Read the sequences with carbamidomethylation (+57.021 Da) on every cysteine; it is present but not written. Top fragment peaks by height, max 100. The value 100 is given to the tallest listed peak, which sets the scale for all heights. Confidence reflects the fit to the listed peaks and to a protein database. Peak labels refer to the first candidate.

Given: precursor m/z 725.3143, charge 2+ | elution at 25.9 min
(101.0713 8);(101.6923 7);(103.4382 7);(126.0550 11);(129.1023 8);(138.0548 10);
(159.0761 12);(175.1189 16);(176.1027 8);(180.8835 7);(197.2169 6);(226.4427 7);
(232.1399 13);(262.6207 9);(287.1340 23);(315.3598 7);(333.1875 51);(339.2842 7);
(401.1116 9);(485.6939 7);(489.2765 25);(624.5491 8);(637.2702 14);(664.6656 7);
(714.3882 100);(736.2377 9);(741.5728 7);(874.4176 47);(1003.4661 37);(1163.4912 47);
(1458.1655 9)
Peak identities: y1 +R = 175.12; y2 +G = 232.14; y3 +T = 333.19; y5 +GV = 489.28; y7 +PQ = 714.39; y8 +C = 874.42; y9 +E = 1003.47; y10 +C = 1163.49; b2 +TG = 159.08; b3 +Q = 287.13; b6 +CEC = 736.24; y11-H2O++ = 637.27; Imm-Q = 101.07
Rank 1: TGQCECPQGVTGR
Confidence in the match: 99%
Modified residues: only the fixed ones; Calculated mass: 1448.6136 Da; Mass error: +0.3 ppm; Matched intensity: 74%; Bond coverage: 9 of 12; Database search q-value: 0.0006; Protein match: Laminin subunit alpha-1 (LanA, A0A2B4SHC7); Location: 2030-2042; Species: Stylophora pistillata; Observed mass: 1448.614 Da; Stretches of unproven order: T1-G2, P7-Q8, G9-V10

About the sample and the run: Sample from Stylophora pistillata. The peptides come from proteins digested with trypsin. What were the spectra measured on? Q Exactive HF.